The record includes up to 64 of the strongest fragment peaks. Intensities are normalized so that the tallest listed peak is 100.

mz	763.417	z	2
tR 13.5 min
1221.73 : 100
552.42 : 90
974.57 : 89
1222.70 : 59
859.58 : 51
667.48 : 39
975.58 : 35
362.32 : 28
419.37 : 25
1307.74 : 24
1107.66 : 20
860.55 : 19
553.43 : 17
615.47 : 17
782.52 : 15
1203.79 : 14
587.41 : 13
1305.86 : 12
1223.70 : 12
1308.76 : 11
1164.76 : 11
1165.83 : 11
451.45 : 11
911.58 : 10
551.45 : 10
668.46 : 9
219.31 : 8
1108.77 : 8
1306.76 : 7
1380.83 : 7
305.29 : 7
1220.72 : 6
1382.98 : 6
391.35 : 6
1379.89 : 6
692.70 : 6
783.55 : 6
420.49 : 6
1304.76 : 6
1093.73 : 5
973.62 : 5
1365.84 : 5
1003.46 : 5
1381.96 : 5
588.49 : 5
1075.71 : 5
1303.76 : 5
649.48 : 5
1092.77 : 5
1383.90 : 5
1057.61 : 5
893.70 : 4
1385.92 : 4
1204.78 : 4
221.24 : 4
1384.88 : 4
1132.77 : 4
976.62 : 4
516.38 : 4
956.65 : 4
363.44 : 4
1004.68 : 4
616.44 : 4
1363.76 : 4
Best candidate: (+304.21)-GGPVEDDTK(+304.21) [0.99]
Mods: an iTRAQ 8-plex tag on the N-terminus and an iTRAQ 8-plex tag on K9
Intensity explained: 58%
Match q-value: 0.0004
Protein: Nucleolar GTP-binding protein 2 (Gnl2, F7ENI9)
Position in protein: 592-600
Fragment annotation: y(1) = 451.45, y(2) = 552.42, y(3) = 667.48, y(4) = 782.52, y(5) = 911.58, y(7) = 1107.66, y(8) = 1164.76, b(1) = 362.32, b(2) = 419.37, b(3) = 516.38, b(4) = 615.47, b(6) = 859.58, b(7) = 974.57, b(8) = 1075.71, y(3)-18 = 649.48, b(7)-18 = 956.65, b(8)-18 = 1057.61, a(2) = 391.35, a(4) = 587.41, b(1)+i = 363.44, b(2)+i = 420.49, y(2)+i = 553.43, b(4)+i = 616.44, y(3)+i = 668.46, y(4)+i = 783.55, b(6)+i = 860.55, b(7)+i = 975.58, y(7)+i = 1108.77

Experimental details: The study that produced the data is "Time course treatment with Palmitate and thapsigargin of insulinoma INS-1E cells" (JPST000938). Biological source: Rattus rattus. Conditions of this sample: material: INS-1E insulinoma cells; strain: INS-1E. Protease: trypsin. MS2 spectra: CID, acquired on LTQ Orbitrap Velos. Expect fragment mass errors of up to 0.5 m/z.